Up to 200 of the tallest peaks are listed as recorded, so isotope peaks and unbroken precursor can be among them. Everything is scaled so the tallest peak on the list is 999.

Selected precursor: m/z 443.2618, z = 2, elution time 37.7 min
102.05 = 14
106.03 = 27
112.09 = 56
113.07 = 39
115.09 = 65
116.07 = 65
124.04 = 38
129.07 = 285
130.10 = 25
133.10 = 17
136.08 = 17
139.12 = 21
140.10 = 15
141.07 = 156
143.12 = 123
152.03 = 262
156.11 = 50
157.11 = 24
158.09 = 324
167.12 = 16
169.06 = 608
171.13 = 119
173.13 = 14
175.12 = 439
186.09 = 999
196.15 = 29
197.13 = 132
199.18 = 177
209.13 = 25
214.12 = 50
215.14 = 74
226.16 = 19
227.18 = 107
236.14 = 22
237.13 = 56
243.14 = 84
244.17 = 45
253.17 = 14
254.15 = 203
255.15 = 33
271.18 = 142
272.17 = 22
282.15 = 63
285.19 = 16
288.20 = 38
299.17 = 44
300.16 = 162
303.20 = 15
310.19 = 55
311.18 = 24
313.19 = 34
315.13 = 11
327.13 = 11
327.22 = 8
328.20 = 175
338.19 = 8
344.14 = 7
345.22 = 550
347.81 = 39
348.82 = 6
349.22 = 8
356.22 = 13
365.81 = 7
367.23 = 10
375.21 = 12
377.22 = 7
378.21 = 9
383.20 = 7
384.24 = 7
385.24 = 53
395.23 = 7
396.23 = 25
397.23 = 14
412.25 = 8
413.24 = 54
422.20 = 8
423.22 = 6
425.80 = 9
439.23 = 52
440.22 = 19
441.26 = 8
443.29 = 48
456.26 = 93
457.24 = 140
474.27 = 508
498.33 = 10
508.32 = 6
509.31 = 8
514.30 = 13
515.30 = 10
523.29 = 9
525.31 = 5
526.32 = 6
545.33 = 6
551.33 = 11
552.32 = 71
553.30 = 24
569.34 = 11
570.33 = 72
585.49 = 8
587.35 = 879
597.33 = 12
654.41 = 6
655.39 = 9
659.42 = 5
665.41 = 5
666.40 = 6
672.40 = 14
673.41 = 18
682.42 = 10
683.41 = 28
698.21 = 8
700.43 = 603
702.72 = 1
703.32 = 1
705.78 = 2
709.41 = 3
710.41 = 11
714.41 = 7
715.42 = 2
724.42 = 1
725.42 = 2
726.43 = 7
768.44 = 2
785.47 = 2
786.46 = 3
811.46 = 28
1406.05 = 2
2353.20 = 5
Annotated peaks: 175.12 is y1 +R, 288.20 is y2 +L, 345.22 is y3 +G, 474.27 is y4 +E, 587.35 is y5 +I, 700.43 is y6 +I, 186.09 is b2 +GQ, 299.17 is b3 +I, 412.25 is b4 +I, 327.22 is y3-H2O, 328.20 is y3-NH3, 456.26 is y4-H2O, 457.24 is y4-NH3, 569.34 is y5-H2O, 570.33 is y5-NH3, 682.42 is y6-H2O, 683.41 is y6-NH3, 811.46 is y7-NH3, 169.06 is b2-NH3, 282.15 is b3-NH3, 395.23 is b4-NH3, 523.29 is b5-H2O, 158.09 is a2, 271.18 is a3, 199.18 is int(II-CO), 215.14 is int(IE-CO), 227.18 is int(II), 243.14 is int(IE), 300.16 is int(IEG), 356.22 is int(IIE), 413.24 is int(IIEG), 102.05 is immonium E, 112.09 is immonium R-NH3
Matches:
- GQIIEGLR | 99%
Modified residues: none
Chemical formula: C38H68N12O12
Theoretical neutral mass: 884.5080 Da
Mass error: +1.2 ppm
Explained intensity: 69%
Protein match: Detergent sensitivity rescuer dtsR2 (Cgl0707, Q8NSG8)
Location: 511-518
Organism: Corynebacterium glutamicum
Precursor neutral mass: 884.509 Da
Stretches of unproven order: G1-Q2

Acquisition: Sampled organism(s): Corynebacterium glutamicum ATCC 13032. Experimental condition: strain: ATCC 13032; genotype: wild type; material: cells; medium: glucose minimal medium; time: late exponential phase; treatment: regular iron; dose: 36 µM iron. The proteins underwent trypsin digestion. Source instrument: TripleTOF 6600.